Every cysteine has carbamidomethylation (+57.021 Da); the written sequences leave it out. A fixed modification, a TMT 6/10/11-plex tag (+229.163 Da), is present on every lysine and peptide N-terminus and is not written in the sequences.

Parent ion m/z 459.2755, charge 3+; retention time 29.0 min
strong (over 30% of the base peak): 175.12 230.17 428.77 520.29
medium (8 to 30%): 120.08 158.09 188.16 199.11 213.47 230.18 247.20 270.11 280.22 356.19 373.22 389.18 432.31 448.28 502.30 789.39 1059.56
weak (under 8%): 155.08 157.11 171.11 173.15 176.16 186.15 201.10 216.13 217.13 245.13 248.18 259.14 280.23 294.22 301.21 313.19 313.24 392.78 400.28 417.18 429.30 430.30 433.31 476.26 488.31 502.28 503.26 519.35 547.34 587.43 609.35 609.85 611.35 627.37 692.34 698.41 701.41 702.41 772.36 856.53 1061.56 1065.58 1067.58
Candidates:
1) KPGDFPTR (prob. 0.99)
Calculated mass: 1374.8025 Da; Error: +1.6 ppm; Share of listed intensity explained: 67%; Bond coverage: 5 of 7; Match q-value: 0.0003; Protein: Immunoglobulin-like domain-containing receptor 2 (Ildr2, B5TVM2); Organism: Mus musculus; Observed mass: 1374.805 Da; Order taken from the database: G3-D4, P6-T7
Fragment annotation: 175.12 y1 +R | 373.22 y3 +PT | 520.29 y4 +F | 692.34 y6 +GD | 789.39 y7 +P | 587.43 b1 +K | 294.22 b1^2 | 856.53 b4 +PGD | 428.77 b4^2 | 502.30 b5^2 +F | 157.11 y1-H2O | 158.09 y1-NH3 | 259.14 y2-NH3 | 356.19 y3-NH3 | 502.28 y4-H2O | 503.26 y4-NH3 | 772.36 y7-NH3 | 155.08 int(PG) | 171.11 int(PT-CO) | 199.11 int(PT) | 217.13 int(FP-CO) | 245.13 int(FP) | 270.11 int(PGD) | 417.18 int(PGDF) | 120.08 F immonium | 230.17 tag ion

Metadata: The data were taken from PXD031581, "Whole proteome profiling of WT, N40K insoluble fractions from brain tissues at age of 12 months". Sample organism: Mus musculus. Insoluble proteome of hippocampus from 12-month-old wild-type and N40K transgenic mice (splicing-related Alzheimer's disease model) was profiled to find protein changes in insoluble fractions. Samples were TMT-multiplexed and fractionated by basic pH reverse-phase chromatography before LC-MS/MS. The sample: run type: fraction series; material: hippocampus; time: 12 months of age; extract: RIPA-insoluble fraction (8 M urea, 2% SDS); tmt mix: wild type and N40K transgenic; fraction: 15. Protein digestion was performed with trypsin. Acquisition details: instrument Q Exactive HF, fragmentation HCD.